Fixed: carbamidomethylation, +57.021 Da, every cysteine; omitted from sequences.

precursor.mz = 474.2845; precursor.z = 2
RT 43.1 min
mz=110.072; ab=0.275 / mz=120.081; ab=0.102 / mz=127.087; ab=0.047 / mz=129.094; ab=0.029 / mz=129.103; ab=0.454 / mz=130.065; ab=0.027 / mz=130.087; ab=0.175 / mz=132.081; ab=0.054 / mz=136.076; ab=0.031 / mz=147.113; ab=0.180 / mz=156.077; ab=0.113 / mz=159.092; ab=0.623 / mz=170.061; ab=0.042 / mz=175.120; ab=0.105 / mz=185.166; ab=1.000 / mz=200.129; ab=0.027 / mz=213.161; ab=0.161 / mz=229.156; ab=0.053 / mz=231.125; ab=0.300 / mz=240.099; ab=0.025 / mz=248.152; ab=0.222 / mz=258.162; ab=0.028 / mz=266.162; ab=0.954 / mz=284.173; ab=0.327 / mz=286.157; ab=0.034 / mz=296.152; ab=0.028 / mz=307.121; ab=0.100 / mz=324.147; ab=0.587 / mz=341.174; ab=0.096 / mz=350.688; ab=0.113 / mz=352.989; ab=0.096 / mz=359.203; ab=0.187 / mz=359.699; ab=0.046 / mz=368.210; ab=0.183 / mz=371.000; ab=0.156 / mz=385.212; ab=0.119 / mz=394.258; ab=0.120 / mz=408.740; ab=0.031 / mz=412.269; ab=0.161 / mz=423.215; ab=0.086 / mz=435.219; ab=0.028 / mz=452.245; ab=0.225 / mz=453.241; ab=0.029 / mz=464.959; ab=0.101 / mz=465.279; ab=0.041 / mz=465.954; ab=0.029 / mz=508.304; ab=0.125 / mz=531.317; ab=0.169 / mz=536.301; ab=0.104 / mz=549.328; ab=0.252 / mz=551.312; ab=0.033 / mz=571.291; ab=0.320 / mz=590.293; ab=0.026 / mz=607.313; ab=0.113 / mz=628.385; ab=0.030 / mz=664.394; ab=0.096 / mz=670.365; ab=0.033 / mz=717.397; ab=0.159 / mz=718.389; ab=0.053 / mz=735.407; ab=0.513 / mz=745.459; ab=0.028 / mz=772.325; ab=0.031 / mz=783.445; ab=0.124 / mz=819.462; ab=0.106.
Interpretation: LVWHKHK
Confidence in the match: secure
PTMs: none; Calculated monoisotopic mass: 946.5501 Da; Matched intensity: 69%; Backbone bonds with an ion: 5 of 6; Protein match: PWWP domain-containing DNA repair factor 3A (PWWP3A, Q2TAK8); Taxon: Homo sapiens; Order not fixed by the main ion series: L1-V2
Labelled peaks:
mz=110.072; ab=0.275; ion=H immonium / mz=120.081; ab=0.102; ion=? / mz=127.087; ab=0.047; ion=? / mz=129.094; ab=0.029; ion=? / mz=129.103; ab=0.454; ion=y1-H2O / mz=130.065; ab=0.027; ion=? / mz=130.087; ab=0.175; ion=y1-NH3 / mz=132.081; ab=0.054; ion=? / mz=136.076; ab=0.031; ion=? / mz=147.113; ab=0.180; ion=y1 / mz=156.077; ab=0.113; ion=? / mz=159.092; ab=0.623; ion=W immonium / mz=170.061; ab=0.042; ion=? / mz=175.120; ab=0.105; ion=? / mz=185.166; ab=1.000; ion=a2 / mz=200.129; ab=0.027; ion=? / mz=213.161; ab=0.161; ion=b2 / mz=229.156; ab=0.053; ion=? / mz=231.125; ab=0.300; ion=? / mz=240.099; ab=0.025; ion=? / mz=248.152; ab=0.222; ion=? / mz=258.162; ab=0.028; ion=int(VW-CO) / mz=266.162; ab=0.954; ion=y2-H2O / mz=284.173; ab=0.327; ion=y2 / mz=286.157; ab=0.034; ion=int(VW) / mz=296.152; ab=0.028; ion=int(WH-CO) / mz=307.121; ab=0.100; ion=? / mz=324.147; ab=0.587; ion=int(WH) / mz=341.174; ab=0.096; ion=? / mz=350.688; ab=0.113; ion=? / mz=352.989; ab=0.096; ion=? / mz=359.203; ab=0.187; ion=? / mz=359.699; ab=0.046; ion=? / mz=368.210; ab=0.183; ion=y5^2+ / mz=371.000; ab=0.156; ion=? / mz=385.212; ab=0.119; ion=? / mz=394.258; ab=0.120; ion=y3-H2O / mz=408.740; ab=0.031; ion=? / mz=412.269; ab=0.161; ion=y3 / mz=423.215; ab=0.086; ion=int(VWH) / mz=435.219; ab=0.028; ion=? / mz=452.245; ab=0.225; ion=int(WHK) / mz=453.241; ab=0.029; ion=? / mz=464.959; ab=0.101; ion=? / mz=465.279; ab=0.041; ion=parent-H2O^2+ / mz=465.954; ab=0.029; ion=? / mz=508.304; ab=0.125; ion=a4 / mz=531.317; ab=0.169; ion=y4-H2O / mz=536.301; ab=0.104; ion=b4 / mz=549.328; ab=0.252; ion=y4 / mz=551.312; ab=0.033; ion=int(VWHK) / mz=571.291; ab=0.320; ion=? / mz=590.293; ab=0.026; ion=? / mz=607.313; ab=0.113; ion=? / mz=628.385; ab=0.030; ion=? / mz=664.394; ab=0.096; ion=b5 / mz=670.365; ab=0.033; ion=? / mz=717.397; ab=0.159; ion=? / mz=718.389; ab=0.053; ion=y5-NH3 / mz=735.407; ab=0.513; ion=y5 / mz=745.459; ab=0.028; ion=? / mz=772.325; ab=0.031; ion=? / mz=783.445; ab=0.124; ion=b6-H2O / mz=819.462; ab=0.106; ion=?.

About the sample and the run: This sample is of Homo sapiens origin. The technique used to fragment the peptides was HCD.